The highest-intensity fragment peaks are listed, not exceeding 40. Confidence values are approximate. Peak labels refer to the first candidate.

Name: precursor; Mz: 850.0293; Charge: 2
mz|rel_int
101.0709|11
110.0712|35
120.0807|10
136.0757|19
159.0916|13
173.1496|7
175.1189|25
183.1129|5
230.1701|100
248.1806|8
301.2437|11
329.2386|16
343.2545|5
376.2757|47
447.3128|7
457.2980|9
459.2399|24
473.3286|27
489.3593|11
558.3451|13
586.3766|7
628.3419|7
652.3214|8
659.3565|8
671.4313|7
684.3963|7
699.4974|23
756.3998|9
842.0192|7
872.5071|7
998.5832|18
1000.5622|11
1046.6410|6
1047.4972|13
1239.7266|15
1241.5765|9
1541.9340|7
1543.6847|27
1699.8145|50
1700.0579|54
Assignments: y_1 +K(+229.16) (376.28), y_2 +L (489.36), y_4 +PL (699.50), b_1 +(+229.16)-V (329.24), b_2 +Q (457.30), b_3 +T (558.35), b_4 +L (671.43), b_6 +SN (872.51), b_7 +Q (1000.56), a_1 (301.24), imm Q (101.07), whole tag (230.17)
Interpretation: (+229.16)-VQTLSNQPLLK(+229.16) (confidence 0.99)
Modifications: a TMT 6/10/11-plex tag on the N-terminus and a TMT 6/10/11-plex tag on K11 | Precursor error: -0.3 ppm | Bonds covered: 8 of 10 | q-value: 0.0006 | Protein: Cell cycle and apoptosis regulator protein 2 (CCAR2, Q8N163) | Protein positions: 113-123 | Taxon: Homo sapiens | Observed mass: 1698.044 Da | Residues the ladder does not order: S5-N6, P8-L9

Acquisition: Sample source (organism): Homo sapiens. Conditions of this sample: material: esophageal biopsy; multiplexed: Barrett's esophagus, paired adjacent normal and non-Barrett's control biopsies. Digestion enzyme: trypsin. The mass spectrometer used for acquisition was Q Exactive HF-X. The peak lists were processed by MaxQuant, which moves fragments of known charge to their 1+ m/z.